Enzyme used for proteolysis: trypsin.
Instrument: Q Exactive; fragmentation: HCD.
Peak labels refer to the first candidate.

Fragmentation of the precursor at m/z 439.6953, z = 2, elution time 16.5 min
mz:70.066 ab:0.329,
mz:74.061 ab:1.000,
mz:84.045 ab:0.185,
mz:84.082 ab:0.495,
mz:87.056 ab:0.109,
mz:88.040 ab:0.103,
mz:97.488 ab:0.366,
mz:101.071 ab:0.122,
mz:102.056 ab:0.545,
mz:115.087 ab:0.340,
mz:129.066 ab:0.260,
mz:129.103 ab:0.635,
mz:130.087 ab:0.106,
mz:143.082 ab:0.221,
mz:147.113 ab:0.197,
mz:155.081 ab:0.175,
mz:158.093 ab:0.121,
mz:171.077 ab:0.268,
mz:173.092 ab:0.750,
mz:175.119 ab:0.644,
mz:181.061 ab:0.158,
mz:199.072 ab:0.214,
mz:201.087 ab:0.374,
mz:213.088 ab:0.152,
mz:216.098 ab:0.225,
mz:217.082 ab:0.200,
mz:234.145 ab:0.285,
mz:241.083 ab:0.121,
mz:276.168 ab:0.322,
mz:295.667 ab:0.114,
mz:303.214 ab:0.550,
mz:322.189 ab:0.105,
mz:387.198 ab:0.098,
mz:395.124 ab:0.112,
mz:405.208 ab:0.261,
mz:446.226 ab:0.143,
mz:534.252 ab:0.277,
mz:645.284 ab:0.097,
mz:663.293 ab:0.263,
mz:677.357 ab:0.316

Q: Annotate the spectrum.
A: a1 at 74.061 | y1 at 175.119 | immonium E at 102.056 | y2 at 276.168 | y4 at 534.252 | y5 at 663.293 | y3 at 405.208 | b2 at 216.098 | b2-NH3 at 199.072 | immonium E-H2O at 84.045 | y1-NH3 at 158.093 | immonium N at 87.056 | y3-H2O at 387.198 | y5-H2O at 645.284

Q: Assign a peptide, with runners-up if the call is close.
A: TNEEETR
Reliability: high

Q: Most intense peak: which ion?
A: The ion a1 gives the peak at m/z 74.061; it corresponds to the first residue (T), charge 1+, minus CO.

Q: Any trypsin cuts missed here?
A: Count: 0.

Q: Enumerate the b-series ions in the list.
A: b2.